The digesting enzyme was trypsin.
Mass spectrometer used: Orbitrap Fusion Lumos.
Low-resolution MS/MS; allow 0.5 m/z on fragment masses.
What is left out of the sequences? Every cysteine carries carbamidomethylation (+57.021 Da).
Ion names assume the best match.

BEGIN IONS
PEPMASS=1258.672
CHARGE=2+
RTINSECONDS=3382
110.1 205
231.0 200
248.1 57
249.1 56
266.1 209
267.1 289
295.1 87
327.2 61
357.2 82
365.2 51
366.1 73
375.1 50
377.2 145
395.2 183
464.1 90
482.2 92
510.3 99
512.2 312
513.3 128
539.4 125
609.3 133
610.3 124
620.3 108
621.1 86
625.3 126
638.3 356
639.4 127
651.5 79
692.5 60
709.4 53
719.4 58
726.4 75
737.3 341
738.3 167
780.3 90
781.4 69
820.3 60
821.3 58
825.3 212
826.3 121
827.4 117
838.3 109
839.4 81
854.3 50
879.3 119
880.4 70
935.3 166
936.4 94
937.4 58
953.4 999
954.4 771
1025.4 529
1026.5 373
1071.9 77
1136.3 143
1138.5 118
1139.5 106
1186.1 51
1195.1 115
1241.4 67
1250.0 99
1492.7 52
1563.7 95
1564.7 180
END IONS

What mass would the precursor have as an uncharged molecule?
2515.329 Da, which is the difference m/z − 1.00728 multiplied by 2.

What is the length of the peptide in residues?
It contains 23 residues.

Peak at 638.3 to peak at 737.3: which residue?
Gap of 99.0 observed, consistent with residue mass 99.1 for valine (V).

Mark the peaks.
375.1 y3 +EVK; 512.2 y4 +H; 625.3 y5 +L; 726.4 y6 +T; 827.4 y7 +T; 1025.4 y9 +PT; 1138.5 y10 +L; 1563.7 y14; 1195.1 y22++; 266.1 b2 +KH; 395.2 b3 +E; 482.2 b4 +S; 539.4 b5 +G; 638.3 b6 +V; 737.3 b7 +V; 838.3 b8 +T; 953.4 b9 +D; 357.2 y3-H2O; 248.1 b2-H2O; 377.2 b3-H2O; 464.1 b4-H2O; 620.3 b6-H2O; 719.4 b7-H2O; 820.3 b8-H2O; 935.3 b9-H2O; 110.1 imm H; 513.3 y4 iso1; 639.4 b6 iso1; 738.3 b7 iso1; 954.4 b9 iso1; 1026.5 y9 iso1; 1139.5 y10 iso1

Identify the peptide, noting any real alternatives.
KHESGVVTDPQTVLPTTTLHEVK
Match confidence: 99%

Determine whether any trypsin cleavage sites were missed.
1, on the C-terminal side of K1.

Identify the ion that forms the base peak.
m/z 953.4: b9, the first 9 residues (KHESGVVTD), charge 1+.

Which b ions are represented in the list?
b2, b3, b4, b5, b6, b7, b8 and b9.

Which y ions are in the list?
y3, y4, y5, y6, y7, y9, y10, y14 and y22.